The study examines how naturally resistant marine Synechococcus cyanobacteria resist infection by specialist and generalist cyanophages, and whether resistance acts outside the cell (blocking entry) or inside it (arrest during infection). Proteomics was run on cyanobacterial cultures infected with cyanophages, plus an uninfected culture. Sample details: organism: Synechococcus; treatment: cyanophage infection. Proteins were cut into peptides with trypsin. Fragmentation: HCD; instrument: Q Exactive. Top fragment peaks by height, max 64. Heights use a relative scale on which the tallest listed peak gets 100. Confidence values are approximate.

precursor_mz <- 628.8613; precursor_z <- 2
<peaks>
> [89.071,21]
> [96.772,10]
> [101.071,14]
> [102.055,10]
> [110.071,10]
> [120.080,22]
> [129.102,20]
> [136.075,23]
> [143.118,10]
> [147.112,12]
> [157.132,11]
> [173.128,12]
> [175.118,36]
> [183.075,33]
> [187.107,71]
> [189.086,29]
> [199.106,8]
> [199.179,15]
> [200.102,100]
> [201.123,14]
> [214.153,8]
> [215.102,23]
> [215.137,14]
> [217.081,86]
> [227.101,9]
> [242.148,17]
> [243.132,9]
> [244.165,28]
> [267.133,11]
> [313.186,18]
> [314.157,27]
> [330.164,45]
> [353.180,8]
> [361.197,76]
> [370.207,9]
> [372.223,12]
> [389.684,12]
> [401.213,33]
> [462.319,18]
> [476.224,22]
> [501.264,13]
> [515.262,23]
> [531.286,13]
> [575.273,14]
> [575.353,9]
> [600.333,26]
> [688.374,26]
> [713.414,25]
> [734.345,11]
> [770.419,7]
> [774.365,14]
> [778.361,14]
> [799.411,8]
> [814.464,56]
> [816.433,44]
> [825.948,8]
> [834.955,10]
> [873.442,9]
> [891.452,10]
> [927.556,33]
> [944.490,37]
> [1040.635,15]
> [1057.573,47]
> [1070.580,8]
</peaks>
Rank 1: SEILTLVEGAPK (strong, 90%)
Molecular formula: C56H97N13O19
Intensity explained: 26%
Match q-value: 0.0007
Observed mass: 1255.708 Da
Ions assigned: 102.055 (immonium E), 129.102 (y1-H2O), 147.112 (y1), 189.086 (a2), 217.081 (b2), 244.165 (y2), 330.164 (b3), 372.223 (y4), 501.264 (y5), 600.333 (y6), 713.414 (y7), 814.464 (y8), 1040.635 (y10)